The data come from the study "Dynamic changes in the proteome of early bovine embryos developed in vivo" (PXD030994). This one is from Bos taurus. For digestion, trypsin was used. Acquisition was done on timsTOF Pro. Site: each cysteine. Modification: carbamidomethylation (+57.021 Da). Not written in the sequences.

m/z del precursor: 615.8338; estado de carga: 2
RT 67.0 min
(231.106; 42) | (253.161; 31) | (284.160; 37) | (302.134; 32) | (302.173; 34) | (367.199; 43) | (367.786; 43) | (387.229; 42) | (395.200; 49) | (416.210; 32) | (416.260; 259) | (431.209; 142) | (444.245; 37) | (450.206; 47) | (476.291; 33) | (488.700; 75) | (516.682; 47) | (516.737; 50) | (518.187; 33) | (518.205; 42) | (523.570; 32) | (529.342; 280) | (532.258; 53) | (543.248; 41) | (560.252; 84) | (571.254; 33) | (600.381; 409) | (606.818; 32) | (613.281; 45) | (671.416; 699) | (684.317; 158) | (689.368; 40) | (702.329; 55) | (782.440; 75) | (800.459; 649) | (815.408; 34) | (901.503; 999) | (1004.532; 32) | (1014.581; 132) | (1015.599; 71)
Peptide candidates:
1) TDITEAALGALR	high, 99%
Formula: C52H91N15O19 | Precursor mass error: -6.9 ppm | Backbone bonds with an ion: 7 of 11 | Protein's organism: Bos taurus | Precursor neutral mass: 1229.653 Da | Residues the ladder does not order: T1-D2, G9-R12
Peak annotations: {"y4": 416.260, "y5": 529.342, "y6": 600.381, "y7": 671.416, "y8": 800.459, "y9": 901.503, "y10": 1014.581, "b4": 431.209, "b5": 560.252, "b7": 702.329, "b8": 815.408, "y8-H2O": 782.440, "b6-H2O": 613.281, "b7-H2O": 684.317, "a3": 302.173, "a5": 532.258, "internal TEA": 302.134}